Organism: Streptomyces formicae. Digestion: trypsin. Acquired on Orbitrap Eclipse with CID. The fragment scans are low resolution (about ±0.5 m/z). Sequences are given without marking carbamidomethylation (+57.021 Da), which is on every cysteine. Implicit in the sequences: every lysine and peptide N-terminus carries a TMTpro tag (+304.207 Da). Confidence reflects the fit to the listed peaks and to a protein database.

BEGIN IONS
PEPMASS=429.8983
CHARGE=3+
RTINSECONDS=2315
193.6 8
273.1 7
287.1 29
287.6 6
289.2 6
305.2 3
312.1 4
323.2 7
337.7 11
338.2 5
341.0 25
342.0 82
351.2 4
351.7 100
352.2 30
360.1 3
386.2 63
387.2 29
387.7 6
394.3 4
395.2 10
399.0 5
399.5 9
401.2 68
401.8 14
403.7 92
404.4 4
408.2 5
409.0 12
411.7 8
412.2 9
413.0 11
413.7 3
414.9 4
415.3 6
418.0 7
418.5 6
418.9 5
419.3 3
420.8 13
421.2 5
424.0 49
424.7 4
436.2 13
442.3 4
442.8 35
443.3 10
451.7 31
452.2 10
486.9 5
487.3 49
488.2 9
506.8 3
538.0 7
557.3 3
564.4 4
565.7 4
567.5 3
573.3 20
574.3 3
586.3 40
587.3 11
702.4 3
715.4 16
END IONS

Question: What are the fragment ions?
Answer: 289.2 y3, 386.2 y4, 487.3 y5, 586.3 y6, 715.4 y7, 436.2 b1, 573.3 b2, 287.1 b2^2, 702.4 b3, 351.7 b3^2, 401.2 b4^2, 451.7 b5^2, 557.3 b8^2, 442.8 b5-18^2, 408.2 a1, 424.0 p-18^3, 488.2 y5 iso1, 574.3 b2 iso1, 587.3 y6 iso1

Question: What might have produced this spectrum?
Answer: MHEVTPGGR - very high

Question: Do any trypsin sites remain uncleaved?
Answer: None present.

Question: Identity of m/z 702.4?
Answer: Ion b3 is the peak at m/z 702.4: the first 3 residues (MHE), charge 1+.

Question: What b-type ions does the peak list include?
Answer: b1, b2, b3, b4, b5 and b8.

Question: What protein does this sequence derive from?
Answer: Phosphate transport ATP-binding protein PstB (KY5_3812, A0A291QAK4), residues 53 to 61; the same sequence is also encoded elsewhere (other genes: 1).